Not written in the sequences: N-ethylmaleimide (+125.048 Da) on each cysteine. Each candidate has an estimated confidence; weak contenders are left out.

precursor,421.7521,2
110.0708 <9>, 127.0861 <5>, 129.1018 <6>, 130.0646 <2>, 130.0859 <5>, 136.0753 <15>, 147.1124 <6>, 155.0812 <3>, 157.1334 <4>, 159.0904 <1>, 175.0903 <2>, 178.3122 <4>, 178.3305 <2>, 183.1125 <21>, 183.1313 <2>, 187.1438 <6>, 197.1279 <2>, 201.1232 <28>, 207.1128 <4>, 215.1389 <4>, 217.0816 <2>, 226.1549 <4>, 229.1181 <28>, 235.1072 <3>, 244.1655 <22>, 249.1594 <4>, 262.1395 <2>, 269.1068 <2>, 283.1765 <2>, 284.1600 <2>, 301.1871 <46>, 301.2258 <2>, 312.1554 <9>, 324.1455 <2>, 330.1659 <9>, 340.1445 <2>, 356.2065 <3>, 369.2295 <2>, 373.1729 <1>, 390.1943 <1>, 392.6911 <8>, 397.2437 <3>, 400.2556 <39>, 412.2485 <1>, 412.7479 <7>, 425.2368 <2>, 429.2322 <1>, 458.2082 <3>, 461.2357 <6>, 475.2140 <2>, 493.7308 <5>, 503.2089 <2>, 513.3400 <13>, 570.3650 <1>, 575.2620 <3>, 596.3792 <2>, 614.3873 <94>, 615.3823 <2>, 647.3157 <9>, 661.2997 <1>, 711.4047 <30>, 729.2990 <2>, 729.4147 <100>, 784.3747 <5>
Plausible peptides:
  LDTIVGPK [very strong, 99%]
PTMs: none
Elemental formula: C38H67N9O12
Explained intensity: 77%
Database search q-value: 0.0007
Precursor neutral mass: 841.490 Da
Stretches of unproven order: none
Assigned peaks: {"147.11": "y(1)", "244.17": "y(2)", "301.19": "y(3)", "400.26": "y(4)", "513.34": "y(5)", "614.39": "y(6)", "729.41": "y(7)", "229.12": "b(2)", "330.17": "b(3)", "129.10": "y(1)-H2O", "130.09": "y(1)-NH3", "226.15": "y(2)-H2O", "283.18": "y(3)-H2O", "284.16": "y(3)-NH3", "596.38": "y(6)-H2O", "711.40": "y(7)-H2O", "356.21": "y(7)-H2O 2+", "312.16": "b(3)-H2O", "425.24": "b(4)-H2O", "201.12": "a(2)", "412.75": "precursor-H2O 2+", "127.09": "int GP-CO", "155.08": "int GP", "187.14": "int TI-CO", "197.13": "int TI-H2O", "215.14": "int TI", "217.08": "int DT", "429.23": "int DTIV"}

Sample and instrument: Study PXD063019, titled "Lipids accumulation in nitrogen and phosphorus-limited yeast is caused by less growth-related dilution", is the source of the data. The study covers Yarrowia lipolytica and Rhodotorula toruloides. Recorded for this sample: strain: IFO0880; material: cells; method: label-free data-dependent acquisition, Orbitrap Fusion Lumos. The proteins underwent trypsin digestion. These are HCD spectra.